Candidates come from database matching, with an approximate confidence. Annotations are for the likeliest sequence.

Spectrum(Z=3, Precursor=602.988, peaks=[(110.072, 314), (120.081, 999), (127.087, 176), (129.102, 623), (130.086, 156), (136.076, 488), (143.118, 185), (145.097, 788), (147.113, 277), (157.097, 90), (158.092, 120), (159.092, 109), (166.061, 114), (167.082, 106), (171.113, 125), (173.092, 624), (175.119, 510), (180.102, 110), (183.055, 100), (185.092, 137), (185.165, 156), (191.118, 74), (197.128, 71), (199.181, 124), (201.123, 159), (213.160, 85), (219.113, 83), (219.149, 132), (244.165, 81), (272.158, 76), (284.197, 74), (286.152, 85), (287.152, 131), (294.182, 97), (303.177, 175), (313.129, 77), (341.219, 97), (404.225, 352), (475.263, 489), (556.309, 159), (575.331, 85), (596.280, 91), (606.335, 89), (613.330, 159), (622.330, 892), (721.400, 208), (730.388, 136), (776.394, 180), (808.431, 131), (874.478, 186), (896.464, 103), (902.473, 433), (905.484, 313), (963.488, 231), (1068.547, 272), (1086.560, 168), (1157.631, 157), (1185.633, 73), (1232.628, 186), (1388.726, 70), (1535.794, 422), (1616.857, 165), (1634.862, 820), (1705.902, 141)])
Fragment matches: 175.119 y1; 303.177 y3; 404.225 y4; 475.263 y5; 622.330 y6; 721.400 y7; 808.431 y8; 905.484 y9; 1232.628 y12; 1388.726 y13; 1535.794 y14; 1634.862 y15; 1705.902 y16; 173.092 b2; 272.158 b3; 575.331 b5; 902.473 b8; 1086.560 b10; 1185.633 b11; 158.092 y1-NH3; 286.152 y3-NH3; 1616.857 y15-H2O; 1068.547 b10-H2O; 145.097 a2; 244.165 a3; 874.478 a8; 1157.631 a11; 143.118 internal-AV-CO; 157.097 internal-PS-CO; 167.082 internal-PS-H2O; 171.113 internal-AV; 185.092 internal-PS; 191.118 internal-FA-CO; 219.113 internal-FA; 120.081 imm(F)
Leading candidate: TAVFRPTEPSVFATGAR (high, 99%)
Elemental formula: C81H127N23O24
Bonds covered: 13 of 16
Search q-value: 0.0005

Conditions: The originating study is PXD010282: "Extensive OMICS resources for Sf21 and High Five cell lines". The study covers Spodoptera frugiperda and Trichoplusia ni. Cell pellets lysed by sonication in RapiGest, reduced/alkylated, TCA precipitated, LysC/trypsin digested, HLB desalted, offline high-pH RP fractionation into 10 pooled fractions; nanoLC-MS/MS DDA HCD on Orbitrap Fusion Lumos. Sample details: strain: Sf21; material: cells; extract: tryptic peptides, high pH reversed-phase prefractionated; method: MaxQuant Andromeda peak list, HCD FTMS. The protein sample was treated with trypsin for digestion. Fragment peaks have been charge-reduced to 1+ wherever their charge could be determined.